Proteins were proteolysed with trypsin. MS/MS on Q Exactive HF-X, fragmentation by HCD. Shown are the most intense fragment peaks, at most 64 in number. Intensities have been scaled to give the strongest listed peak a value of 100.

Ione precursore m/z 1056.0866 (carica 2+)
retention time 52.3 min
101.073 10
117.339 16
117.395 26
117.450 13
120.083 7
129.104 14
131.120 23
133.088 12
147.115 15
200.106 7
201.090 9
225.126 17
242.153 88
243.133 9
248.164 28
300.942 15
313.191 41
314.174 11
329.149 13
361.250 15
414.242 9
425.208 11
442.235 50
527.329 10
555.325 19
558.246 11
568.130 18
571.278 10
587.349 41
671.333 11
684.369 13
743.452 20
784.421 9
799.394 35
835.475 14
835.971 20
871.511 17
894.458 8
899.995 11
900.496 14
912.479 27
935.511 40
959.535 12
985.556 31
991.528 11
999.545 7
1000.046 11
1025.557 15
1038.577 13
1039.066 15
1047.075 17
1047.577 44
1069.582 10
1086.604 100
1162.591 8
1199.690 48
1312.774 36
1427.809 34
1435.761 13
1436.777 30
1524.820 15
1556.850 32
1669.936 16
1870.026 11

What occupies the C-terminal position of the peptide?
Lysine (K)

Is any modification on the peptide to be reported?
No modification to report.

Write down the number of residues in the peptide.
The peptide has 18 residues.

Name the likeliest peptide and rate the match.
#1 LQAELEDLITNQRPEITK | 0.99

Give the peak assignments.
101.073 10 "imm(Q)"
117.339 16 "?"
117.395 26 "?"
117.450 13 "?"
120.083 7 "?"
129.104 14 "y1-18"
131.120 23 "?"
133.088 12 "?"
147.115 15 "y1"
200.106 7 "int QA"
201.090 9 "int AE"
225.126 17 "b2-17"
242.153 88 "b2"
243.133 9 "?"
248.164 28 "y2"
300.942 15 "?"
313.191 41 "b3"
314.174 11 "int AEL"
329.149 13 "int QAE"
361.250 15 "y3"
414.242 9 "a4"
425.208 11 "b4-17"
442.235 50 "b4"
527.329 10 "a5"
555.325 19 "b5"
558.246 11 "?"
568.130 18 "?"
571.278 10 "?"
587.349 41 "y5"
671.333 11 "?"
684.369 13 "b6"
743.452 20 "y6"
784.421 9 "?"
799.394 35 "b7"
835.475 14 "y14^2"
835.971 20 "y14^2 isotope"
871.511 17 "y7"
894.458 8 "?"
899.995 11 "y15^2"
900.496 14 "y15^2 isotope"
912.479 27 "b8"
935.511 40 "y16^2"
959.535 12 "?"
985.556 31 "y8"
991.528 11 "?"
999.545 7 "y17^2"
1000.046 11 "y17^2 isotope"
1025.557 15 "b9"
1038.577 13 "?"
1039.066 15 "?"
1047.075 17 "parent-18^2"
1047.577 44 "parent-17^2"
1069.582 10 "y9-17"
1086.604 100 "y9"
1162.591 8 "?"
1199.690 48 "y10"
1312.774 36 "y11"
1427.809 34 "y12"
1435.761 13 "?"
1436.777 30 "?"
1524.820 15 "b13"
1556.850 32 "y13"
1669.936 16 "y14"
1870.026 11 "y16"

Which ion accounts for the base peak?
The identity of the m/z 1086.604 peak is y9: the last 9 residues (TNQRPEITK), charge 1+.